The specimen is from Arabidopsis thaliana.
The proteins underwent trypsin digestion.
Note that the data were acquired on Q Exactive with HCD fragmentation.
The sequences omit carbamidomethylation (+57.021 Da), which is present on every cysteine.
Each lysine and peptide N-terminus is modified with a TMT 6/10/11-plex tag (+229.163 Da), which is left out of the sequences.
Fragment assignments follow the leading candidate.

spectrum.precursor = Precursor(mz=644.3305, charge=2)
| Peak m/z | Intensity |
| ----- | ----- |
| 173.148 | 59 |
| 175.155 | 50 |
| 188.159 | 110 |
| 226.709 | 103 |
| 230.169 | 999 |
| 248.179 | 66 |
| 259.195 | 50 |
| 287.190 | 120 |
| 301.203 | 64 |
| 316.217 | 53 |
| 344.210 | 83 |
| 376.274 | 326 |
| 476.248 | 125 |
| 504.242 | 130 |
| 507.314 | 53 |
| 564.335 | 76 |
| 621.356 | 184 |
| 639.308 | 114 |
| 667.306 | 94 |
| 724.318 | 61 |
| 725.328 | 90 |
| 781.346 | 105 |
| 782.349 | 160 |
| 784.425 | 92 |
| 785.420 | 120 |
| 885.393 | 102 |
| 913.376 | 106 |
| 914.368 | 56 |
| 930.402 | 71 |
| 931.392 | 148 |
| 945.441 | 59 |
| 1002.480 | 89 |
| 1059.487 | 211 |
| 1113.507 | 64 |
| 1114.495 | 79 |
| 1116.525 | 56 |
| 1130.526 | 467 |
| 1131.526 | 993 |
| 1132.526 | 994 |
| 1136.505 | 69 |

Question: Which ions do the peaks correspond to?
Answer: 230.169 is tag ion, 259.195 is a(1), 287.190 is b(1), 316.217 is a(2), 344.210 is b(2), 376.274 is y(1), 476.248 is a(3), 504.242 is b(3), 507.314 is y(2), 564.335 is y(3), 621.356 is y(4), 639.308 is a(4), 667.306 is b(4), 724.318 is b(5), 781.346 is b(6), 784.425 is y(5)

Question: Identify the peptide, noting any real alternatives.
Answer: GGCYGGMK [99%]